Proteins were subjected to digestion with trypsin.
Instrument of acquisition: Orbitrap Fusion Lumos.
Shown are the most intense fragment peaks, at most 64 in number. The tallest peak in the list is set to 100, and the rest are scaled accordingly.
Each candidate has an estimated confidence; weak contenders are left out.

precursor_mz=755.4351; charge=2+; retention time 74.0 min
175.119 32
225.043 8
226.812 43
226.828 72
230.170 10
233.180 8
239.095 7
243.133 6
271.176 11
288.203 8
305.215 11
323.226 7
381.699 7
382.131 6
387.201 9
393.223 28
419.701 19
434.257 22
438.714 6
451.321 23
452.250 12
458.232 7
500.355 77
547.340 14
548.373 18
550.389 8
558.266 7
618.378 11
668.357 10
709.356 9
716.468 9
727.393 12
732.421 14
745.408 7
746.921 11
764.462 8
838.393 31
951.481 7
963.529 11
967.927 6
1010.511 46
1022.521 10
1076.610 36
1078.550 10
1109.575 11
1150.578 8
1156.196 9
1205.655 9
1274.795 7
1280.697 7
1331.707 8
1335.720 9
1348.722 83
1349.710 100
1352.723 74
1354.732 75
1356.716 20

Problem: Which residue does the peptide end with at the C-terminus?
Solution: Arginine, R.

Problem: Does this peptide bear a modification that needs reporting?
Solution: Yes, it carries a TMTpro tag on the N-terminus.

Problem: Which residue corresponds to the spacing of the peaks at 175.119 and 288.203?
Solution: It works out to 113.084, which fits leucine or isoleucine (L/I) (residue mass 113.084).

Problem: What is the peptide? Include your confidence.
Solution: [TMTpro]-ELANYDVILR
Chance of being right: 0.99

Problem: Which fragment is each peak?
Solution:
* 175.119 = y1
* 271.176 = y2-NH3
* 288.203 = y2
* 305.215 = intact tag
* 434.257 = b1
* 500.355 = y4
* 547.340 = b2
* 618.378 = b3
* 732.421 = b4
* 746.921 = parent-NH3(2+)
* 963.529 = y8
* 1010.511 = b6
* 1076.610 = y9
* 1109.575 = b7

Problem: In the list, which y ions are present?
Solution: y1, y2, y4, y8 and y9.